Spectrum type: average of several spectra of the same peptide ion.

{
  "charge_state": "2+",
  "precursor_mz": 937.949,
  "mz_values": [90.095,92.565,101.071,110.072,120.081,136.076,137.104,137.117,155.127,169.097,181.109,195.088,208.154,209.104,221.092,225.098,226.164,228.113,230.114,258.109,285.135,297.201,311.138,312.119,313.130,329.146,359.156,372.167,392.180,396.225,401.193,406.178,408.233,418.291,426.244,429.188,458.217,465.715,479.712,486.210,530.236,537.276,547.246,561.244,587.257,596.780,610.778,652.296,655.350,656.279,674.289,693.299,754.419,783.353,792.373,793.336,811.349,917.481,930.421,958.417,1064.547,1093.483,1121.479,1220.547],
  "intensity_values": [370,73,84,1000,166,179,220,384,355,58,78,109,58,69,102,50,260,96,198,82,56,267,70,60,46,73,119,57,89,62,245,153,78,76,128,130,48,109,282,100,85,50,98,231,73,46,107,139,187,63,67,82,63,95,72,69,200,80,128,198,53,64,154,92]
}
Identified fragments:
| m/z | ion |
|---|---|
| 155.127 | y1 |
| 226.164 | y2 |
| 297.201 | y3 |
| 426.244 | y4 |
| 655.350 | y6 |
| 754.419 | y7 |
| 917.481 | y8 |
| 1064.547 | y9 |
| 221.092 | b2 |
| 429.188 | b4 |
| 486.210 | b5 |
| 587.257 | b6 |
| 674.289 | b7 |
| 811.349 | b8 |
| 406.178 | b8 2+ |
| 958.417 | b9 |
| 479.712 | b9 2+ |
| 1121.479 | b10 |
| 561.244 | b10 2+ |
| 1220.547 | b11 |
| 610.778 | b11 2+ |
| 137.117 | y1-H2O |
| 208.154 | y2-H2O |
| 408.233 | y4-H2O |
| 537.276 | y5-NH3 |
| 656.279 | b7-H2O |
| 793.336 | b8-H2O |
| 652.296 | b12-H2O 2+ |
| 401.193 | a4 |
| 458.217 | a5 |
| 783.353 | a8 |
| 930.421 | a9 |
| 1093.483 | a10 |
| 181.109 | internal AH-CO |
| 195.088 | internal HG |
| 209.104 | internal AH |
| 225.098 | internal SH |
| 230.114 | internal TQ |
| 258.109 | internal QE |
| 285.135 | internal HF |
| 311.138 | internal FY |
| 329.146 | internal QEA |
| 359.156 | internal TQE |
| 372.167 | internal SHF |
| 101.071 | imm. Q |
| 110.072 | imm. H |
| 120.081 | imm. F |
| 136.076 | imm. Y |
Interpretation: YGAHGTSHFYVTQEAAK(+8.01)
Confidence in the match: near certain
Elemental formula: C78[13C]6H119N21[15N]2O26; Calculated monoisotopic mass: 1873.8839 Da; Intensity explained: 81%; Protein match: Acetate kinase (ackA, P0A6A3); Organism: Escherichia coli; Residues whose order the peaks leave open: Y1-G2, A3-H4, T12-Q13

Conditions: The analysed material came from Escherichia coli. The fragmentation method was HCD.